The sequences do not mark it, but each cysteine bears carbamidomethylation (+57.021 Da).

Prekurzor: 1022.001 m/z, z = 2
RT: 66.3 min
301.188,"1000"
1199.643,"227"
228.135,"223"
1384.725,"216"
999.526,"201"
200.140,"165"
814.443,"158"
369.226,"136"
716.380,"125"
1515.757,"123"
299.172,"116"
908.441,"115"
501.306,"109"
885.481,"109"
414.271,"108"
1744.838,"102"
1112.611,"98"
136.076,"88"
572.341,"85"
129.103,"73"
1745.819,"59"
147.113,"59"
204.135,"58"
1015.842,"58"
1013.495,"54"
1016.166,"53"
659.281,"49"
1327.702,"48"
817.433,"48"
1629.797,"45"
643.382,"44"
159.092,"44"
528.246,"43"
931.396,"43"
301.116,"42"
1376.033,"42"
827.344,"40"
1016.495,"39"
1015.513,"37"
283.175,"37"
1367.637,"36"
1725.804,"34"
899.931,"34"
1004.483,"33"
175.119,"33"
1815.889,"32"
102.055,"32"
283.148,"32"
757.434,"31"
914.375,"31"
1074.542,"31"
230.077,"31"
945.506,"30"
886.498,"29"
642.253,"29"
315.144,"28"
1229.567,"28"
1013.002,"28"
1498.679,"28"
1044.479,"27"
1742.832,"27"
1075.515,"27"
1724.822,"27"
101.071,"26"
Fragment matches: y(1)+ 147.11, y(2)+ 204.14, y(3)+ 301.19, y(4)+ 414.27, y(5)+ 501.31, y(6)+ 572.34, y(7)+ 643.38, y(8)+ 757.43, y(9)+ 814.44, y(10)+ 885.48, y(11)+ 999.53, y(12)+ 1112.61, y(13)+ 1199.64, y(14)+ 1327.70, y(15)+ 1384.73, y(16)+ 1515.76, y(17)+ 1629.80, y(18)+ 1744.84, y(19)+ 1815.89, y(19)++ 908.44, b(2)+ 228.14, b(3)+ 299.17, b(5)+ 528.25, b(6)+ 659.28, b(9)+ 931.40, b(10)+ 1044.48, b(12)+ 1229.57, b(18)+ 1742.83, y(1)-H2O+ 129.10, y(3)-H2O+ 283.18, y(19)-NH3++ 899.93, b(6)-NH3+ 642.25, b(8)-NH3+ 827.34, b(9)-NH3+ 914.38, b(18)-H2O+ 1724.82, b(18)-NH3+ 1725.80, a(2)+ 200.14, precursor-H2O++ 1013.00, precursor-NH3++ 1013.50, int(N[Deamidated]N) 230.08, int(AN[Deamidated]N) 301.12, imm Q 101.07
Peptide call: NLAN[Deamidated]NMGQSLNAGNAASLPGK - 85% / NLANN[Deamidated]MGQSLNAGNAASLPGK - 10%
The fragments leave the site open.
Modified residues: deamidation on N4 | Intensity explained: 80% | Cleavages seen: 19 of 20 | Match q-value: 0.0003 | Measured neutral mass: 2041.987 Da | Stretches of unproven order: N1-L2

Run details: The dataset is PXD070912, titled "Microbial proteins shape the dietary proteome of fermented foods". Proteolytic enzyme: trypsin. Fragmentation was carried out by HCD, with Orbitrap Exploris 480 as the instrument.